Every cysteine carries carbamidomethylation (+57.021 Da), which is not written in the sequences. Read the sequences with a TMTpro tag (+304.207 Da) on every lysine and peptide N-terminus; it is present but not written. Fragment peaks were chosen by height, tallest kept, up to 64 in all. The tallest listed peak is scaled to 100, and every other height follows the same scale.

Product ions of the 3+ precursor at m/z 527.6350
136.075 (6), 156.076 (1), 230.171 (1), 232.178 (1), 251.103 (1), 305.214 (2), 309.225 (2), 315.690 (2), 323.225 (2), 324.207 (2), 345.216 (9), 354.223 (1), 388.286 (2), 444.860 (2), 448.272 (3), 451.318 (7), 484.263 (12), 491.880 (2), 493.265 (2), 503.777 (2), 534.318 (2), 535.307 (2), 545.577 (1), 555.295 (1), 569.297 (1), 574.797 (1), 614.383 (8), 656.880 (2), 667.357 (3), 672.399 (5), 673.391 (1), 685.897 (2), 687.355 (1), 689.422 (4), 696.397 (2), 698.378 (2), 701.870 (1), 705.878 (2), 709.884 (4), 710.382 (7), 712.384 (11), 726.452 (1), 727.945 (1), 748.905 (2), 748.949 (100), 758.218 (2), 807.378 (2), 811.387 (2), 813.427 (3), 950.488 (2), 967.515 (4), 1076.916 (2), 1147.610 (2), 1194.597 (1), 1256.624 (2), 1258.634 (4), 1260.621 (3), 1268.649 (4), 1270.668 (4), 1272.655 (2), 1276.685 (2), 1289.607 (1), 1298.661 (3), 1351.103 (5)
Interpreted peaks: [(451.318, "y1"), (614.383, "y2"), (689.422, "b3"), (345.216, "b3^2+"), (967.515, "b5"), (484.263, "b5^2+"), (712.384, "y3-17"), (672.399, "b3-17"), (950.488, "b5-17"), (136.075, "imm. Y"), (305.214, "tag ion")]
Ranked matches: {"RLDYDYK": 0.65, "none of these": 0.35}
Neutral mass: 1579.883 Da

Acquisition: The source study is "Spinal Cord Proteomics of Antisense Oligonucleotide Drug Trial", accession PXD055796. Sample source (organism): Homo sapiens. Experimental condition: run type: fraction series; material: spinal cord tissue; extract: high-pH reversed-phase peptide fraction; fraction: 86. Proteins were cut into peptides with trypsin. Acquisition details: instrument Orbitrap Astral, fragmentation HCD.